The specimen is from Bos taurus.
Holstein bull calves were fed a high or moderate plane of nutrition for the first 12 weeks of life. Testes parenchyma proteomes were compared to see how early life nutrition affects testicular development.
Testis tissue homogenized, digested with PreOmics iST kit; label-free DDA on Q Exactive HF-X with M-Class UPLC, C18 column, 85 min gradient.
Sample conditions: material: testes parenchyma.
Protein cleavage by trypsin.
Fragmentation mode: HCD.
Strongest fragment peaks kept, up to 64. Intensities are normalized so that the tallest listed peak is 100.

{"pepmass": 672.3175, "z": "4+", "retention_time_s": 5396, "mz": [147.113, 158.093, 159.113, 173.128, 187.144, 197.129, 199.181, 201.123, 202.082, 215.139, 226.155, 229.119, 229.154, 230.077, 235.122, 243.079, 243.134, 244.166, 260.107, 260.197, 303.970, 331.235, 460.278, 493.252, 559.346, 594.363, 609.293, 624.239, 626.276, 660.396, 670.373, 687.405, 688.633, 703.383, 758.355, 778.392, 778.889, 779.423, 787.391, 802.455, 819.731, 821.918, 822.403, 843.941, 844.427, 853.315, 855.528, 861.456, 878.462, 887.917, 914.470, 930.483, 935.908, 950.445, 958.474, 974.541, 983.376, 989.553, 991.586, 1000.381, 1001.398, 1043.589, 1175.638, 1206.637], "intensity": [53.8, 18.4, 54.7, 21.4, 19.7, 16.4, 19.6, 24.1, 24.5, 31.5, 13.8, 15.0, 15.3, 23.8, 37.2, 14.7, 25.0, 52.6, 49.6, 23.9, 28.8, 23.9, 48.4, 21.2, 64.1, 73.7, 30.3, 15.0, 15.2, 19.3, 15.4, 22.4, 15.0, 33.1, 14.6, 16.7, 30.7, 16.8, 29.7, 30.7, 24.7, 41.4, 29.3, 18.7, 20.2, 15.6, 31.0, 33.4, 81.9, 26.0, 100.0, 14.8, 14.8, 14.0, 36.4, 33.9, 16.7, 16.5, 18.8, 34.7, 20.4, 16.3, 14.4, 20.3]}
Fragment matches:
| m/z | ion |
|---|---|
| 147.113 | y1 |
| 260.197 | y2 |
| 331.235 | y3 |
| 460.278 | y4 |
| 559.346 | y5 |
| 687.405 | y6 |
| 930.483 | y8 |
| 1206.637 | y10 |
| 787.391 | y13²⁺ |
| 843.941 | y14²⁺ |
| 853.315 | b7 |
| 1000.381 | b8 |
| 935.908 | b15²⁺ |
| 670.373 | y6-NH3 |
| 778.392 | y13-H2O²⁺ |
| 778.889 | y13-NH3²⁺ |
Proposed sequence: N(deam)DPHLC(cam)DFIETHYLNEQVEAIK
Match probability: 0.55
Also possible: none
Neutral mass: 2685.241 Da